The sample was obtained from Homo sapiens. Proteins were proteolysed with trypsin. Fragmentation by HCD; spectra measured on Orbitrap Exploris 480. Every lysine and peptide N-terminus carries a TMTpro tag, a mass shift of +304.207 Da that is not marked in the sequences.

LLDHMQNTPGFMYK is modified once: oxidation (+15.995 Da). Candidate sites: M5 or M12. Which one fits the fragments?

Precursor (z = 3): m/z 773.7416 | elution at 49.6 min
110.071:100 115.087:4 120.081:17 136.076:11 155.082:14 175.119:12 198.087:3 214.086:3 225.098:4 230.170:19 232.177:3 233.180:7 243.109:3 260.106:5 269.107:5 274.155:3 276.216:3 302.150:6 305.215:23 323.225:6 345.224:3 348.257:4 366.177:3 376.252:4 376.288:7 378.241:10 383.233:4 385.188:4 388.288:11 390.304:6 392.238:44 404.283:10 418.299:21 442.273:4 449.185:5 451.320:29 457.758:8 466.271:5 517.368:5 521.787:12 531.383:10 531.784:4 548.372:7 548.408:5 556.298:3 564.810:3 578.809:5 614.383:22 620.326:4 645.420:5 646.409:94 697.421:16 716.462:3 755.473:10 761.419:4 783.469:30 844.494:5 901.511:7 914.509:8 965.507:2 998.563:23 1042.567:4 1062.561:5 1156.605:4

Position of the modification: M12. Written out: LLDHMQNTPGFM[+15.9949]YK. Ion(s) b5 2+ at 457.758, b6 2+ at 521.787 and b5 at 914.509: match for M12, no match for M5.

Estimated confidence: very strong, 99%
Explained peaks: [(110.071, "immonium H"), (646.409, "b3"), (392.238, "b4 2+"), (783.469, "b4"), (451.320, "y1"), (998.563, "y6-CH4SO"), (305.215, "tag ion"), (614.383, "y2"), (418.299, "b1"), (120.081, "immonium F"), (697.421, "y3-CH4SO"), (155.082, "internal PG"), (521.787, "b6 2+"), (136.076, "immonium Y"), (531.383, "b2"), (755.473, "a4"), (914.509, "b5"), (457.758, "b5 2+"), (901.511, "y5-CH4SO"), (390.304, "a1"), (302.150, "internal PGF"), (578.809, "b7 2+"), (1062.561, "y6"), (260.106, "internal MQ"), (449.185, "internal PGFM[+15.9949]"), (269.107, "internal HM"), (844.494, "y4-CH4SO"), (531.784, "y6 2+"), (1042.567, "b6"), (620.326, "b8-H2O 2+"), (761.419, "y3"), (1156.605, "b7"), (383.233, "b4-H2O 2+"), (243.109, "internal QN"), (366.177, "internal LDH"), (965.507, "y5")]